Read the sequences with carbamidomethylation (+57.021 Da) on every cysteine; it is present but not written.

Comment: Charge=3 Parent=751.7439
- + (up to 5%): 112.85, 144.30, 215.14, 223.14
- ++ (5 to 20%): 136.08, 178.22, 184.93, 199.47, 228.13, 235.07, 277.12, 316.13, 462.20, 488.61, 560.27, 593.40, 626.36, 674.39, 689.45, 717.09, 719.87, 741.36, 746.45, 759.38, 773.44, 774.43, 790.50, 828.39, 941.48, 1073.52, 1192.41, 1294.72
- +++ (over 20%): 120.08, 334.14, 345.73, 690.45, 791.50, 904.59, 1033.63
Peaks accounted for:
  690.45 y6
  791.50 y7
  120.08 Imm-F
  904.59 y8
  1033.63 y9
  345.73 y6(2+)
  334.14 b3
  593.40 y5
  462.20 b4
  759.38 b7
  1073.52 b11
  235.07 b2
  941.48 b9-H2O
  828.39 b8-H2O
  277.12 int FE
  741.36 b7-H2O
  228.13 int VQ
  316.13 b3-H2O
  215.14 int IT
Proposed peptide: M[Oxidation]SVQPTVSLGGFEITPPVVLR[Label:13C(6)15N(4)] - confident, 99%
Theoretical neutral mass: 2252.2114 Da
Precursor mass error: -0.7 ppm
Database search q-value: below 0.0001
Protein: Nucleophosmin (NPM1, P06748)
Position in protein: 81-101
Organism: Homo sapiens
Order taken from the database: M1-S2, P5-V7, S8-G11, P17-R21

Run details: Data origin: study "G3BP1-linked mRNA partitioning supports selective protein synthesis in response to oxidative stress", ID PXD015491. The material is from Homo sapiens. Proteolysis was carried out with trypsin. Note that the data were acquired on Orbitrap Fusion Lumos with HCD fragmentation.